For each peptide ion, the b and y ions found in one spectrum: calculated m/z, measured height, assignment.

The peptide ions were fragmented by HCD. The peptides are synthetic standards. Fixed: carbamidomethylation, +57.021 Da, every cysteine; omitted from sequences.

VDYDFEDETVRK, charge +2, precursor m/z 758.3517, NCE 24
147.113	3	y(1)
215.103	10	b(2)
303.214	5	y(2)
378.166	4	b(3)
402.282	2	y(3)
493.193	13	b(4)
503.330	6	y(4)
512.259	9	y(8)^2
569.772	7	y(9)^2
632.373	16	y(5)
640.261	6	b(5)
651.304	100	y(10)^2
685.299	3	b(11)^2
708.818	22	y(11)^2
747.400	15	y(6)
769.304	5	b(6)
876.442	17	y(7)
884.331	7	b(7)
1013.373	1	b(8)
1023.511	18	y(8)
1138.537	11	y(9)
1301.601	6	y(10)
1369.591	4	b(11)
1416.628	2	y(11)

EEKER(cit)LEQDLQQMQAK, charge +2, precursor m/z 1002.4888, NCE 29
218.150	27	y(2)
346.208	42	y(3)
477.249	45	y(4)
516.230	58	b(4)
605.308	37	y(5)
733.366	42	y(6)
786.399	8	b(6)
846.450	50	y(7)
873.446	12	y(14)^2
961.477	46	y(8)
1089.536	60	y(9)
1218.578	79	y(10)
1331.662	100	y(11)
1617.790	9	y(13)

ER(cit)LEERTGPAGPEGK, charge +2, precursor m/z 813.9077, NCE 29
147.113	1	y(1)
204.134	8	y(2)
287.135	3	b(2)
400.219	1	b(3)
430.230	6	y(4)
487.251	7	y(5)
655.341	3	y(7)
670.844	9	y(13)^2
712.362	3	y(8)
749.386	1	y(14)^2
814.405	100	b(6)
915.453	1	b(7)
969.511	4	y(10)
1098.554	3	y(11)
1140.564	3	b(10)
1197.586	1	b(11)
1227.596	4	y(12)
1340.680	7	y(13)
1423.681	1	b(13)

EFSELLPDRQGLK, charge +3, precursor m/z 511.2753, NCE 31
147.113	10	y(1)
260.197	2	y(2)
277.118	3	b(2)
301.193	3	y(5)^2
317.218	1	y(3)
364.150	1	b(3)
407.233	100	y(7)^2
463.775	49	y(8)^2
520.317	38	y(9)^2
584.838	18	y(10)^2
601.378	6	y(5)
628.354	48	y(11)^2
701.888	3	y(12)^2
716.405	3	y(6)
813.458	58	y(7)
926.542	6	y(8)
1039.626	2	y(9)

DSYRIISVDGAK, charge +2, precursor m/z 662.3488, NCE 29
147.113	41	y(1)
203.066	1	b(2)
218.150	11	y(2)
275.171	93	y(3)
390.198	18	y(4)
418.219	2	b(7)^2
489.267	5	y(5)
522.231	7	b(4)
525.267	2	b(9)^2
553.777	5	b(10)^2
561.319	3	y(10)^2
576.299	19	y(6)
604.835	100	y(11)^2
635.315	5	b(5)
689.383	9	y(7)
748.399	22	b(6)
802.467	11	y(8)
835.431	11	b(7)
934.499	22	b(8)
1049.526	97	b(9)
1106.548	27	b(10)
1177.585	49	b(11)

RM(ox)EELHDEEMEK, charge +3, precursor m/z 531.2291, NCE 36
147.113	100	y(1)
276.155	34	y(2)
406.690	8	b(6)^2
407.196	19	y(3)
459.187	21	y(7)^2
464.203	29	b(7)^2
528.724	44	b(8)^2
562.229	30	b(4)
593.246	48	b(9)^2
665.281	9	y(5)
675.313	43	b(5)
780.308	32	y(6)
812.372	6	b(6)

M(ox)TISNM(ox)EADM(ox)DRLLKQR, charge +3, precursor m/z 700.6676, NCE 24
249.090	30	b(2)
362.174	20	b(3)
407.275	3	y(6)^2
449.206	3	b(4)
538.306	5	y(8)^2
595.819	3	y(9)^2
631.338	4	y(10)^2
695.859	6	y(11)^2
769.377	7	y(12)^2
826.398	15	y(13)^2
869.914	100	y(14)^2
926.456	45	y(15)^2
976.980	8	y(16)^2

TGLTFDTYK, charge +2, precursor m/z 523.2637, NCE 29
147.113	5	y(1)
159.076	34	b(2)
272.160	19	b(3)
310.176	6	y(2)
411.224	10	y(3)
526.251	12	y(4)
673.319	42	y(5)
774.367	100	y(6)
887.451	29	y(7)
944.472	26	y(8)

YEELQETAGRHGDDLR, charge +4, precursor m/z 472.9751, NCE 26
175.119	3	y(1)
288.203	69	y(2)
293.113	38	b(2)
332.837	4	y(9)^3
366.520	17	y(10)^3
403.230	7	y(3)
409.534	3	y(11)^3
422.156	31	b(3)
452.220	6	y(12)^3
463.234	36	y(8)^2
489.915	14	y(13)^3
498.752	79	y(9)^2
518.257	1	y(4)
532.929	27	y(14)^3
534.566	1	b(14)^3
535.240	23	b(4)
549.276	100	y(10)^2
575.278	6	y(5)
575.943	25	y(15)^3
613.797	83	y(11)^2
663.298	9	b(5)
677.827	30	y(12)^2
712.337	3	y(6)
734.369	9	y(13)^2
792.341	6	b(6)

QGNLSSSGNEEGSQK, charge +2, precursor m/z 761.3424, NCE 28
147.113	6	y(1)
186.087	16	b(2)
300.130	33	b(3)
362.203	4	y(3)
396.180	21	y(7)^2
413.214	13	b(4)
419.225	19	y(4)
548.267	13	y(5)
677.310	8	y(6)
848.374	25	y(8)
935.406	36	y(9)
1022.439	64	y(10)
1109.471	100	y(11)
1222.555	19	y(12)
1336.598	9	y(13)